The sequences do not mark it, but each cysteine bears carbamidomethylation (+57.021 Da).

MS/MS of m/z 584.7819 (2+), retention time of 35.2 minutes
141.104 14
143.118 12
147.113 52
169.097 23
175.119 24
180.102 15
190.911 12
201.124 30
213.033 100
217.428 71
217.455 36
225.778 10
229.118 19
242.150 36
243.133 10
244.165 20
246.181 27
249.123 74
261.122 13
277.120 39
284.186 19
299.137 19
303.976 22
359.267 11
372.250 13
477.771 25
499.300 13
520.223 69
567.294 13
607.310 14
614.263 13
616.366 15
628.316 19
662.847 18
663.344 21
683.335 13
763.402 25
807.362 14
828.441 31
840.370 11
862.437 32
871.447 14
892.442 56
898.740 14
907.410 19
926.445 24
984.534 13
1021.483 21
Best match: FEEM(ox)QEIVK
Confidence: very strong
Modified residues: oxidation on M4 | Calculated monoisotopic mass: 1167.5482 Da | Precursor error: +0.9 ppm | Cleavages seen: 7 of 8 | Taxon: Danio rerio | Order not fixed by the main ion series: Q5-E6
Labelled peaks: y1 = 147.113; y2 = 246.181; a2 = 249.123; b2 = 277.120; y3 = 359.267; y5 = 616.366; y6 = 763.402; y7-CH4SO = 828.441; y7 = 892.442; y8 = 1021.483

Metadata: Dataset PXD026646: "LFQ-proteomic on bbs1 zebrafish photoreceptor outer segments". The sample material stems from Danio rerio. The proteins underwent trypsin digestion. The instrument in this experiment was Q Exactive HF; ions were fragmented by HCD.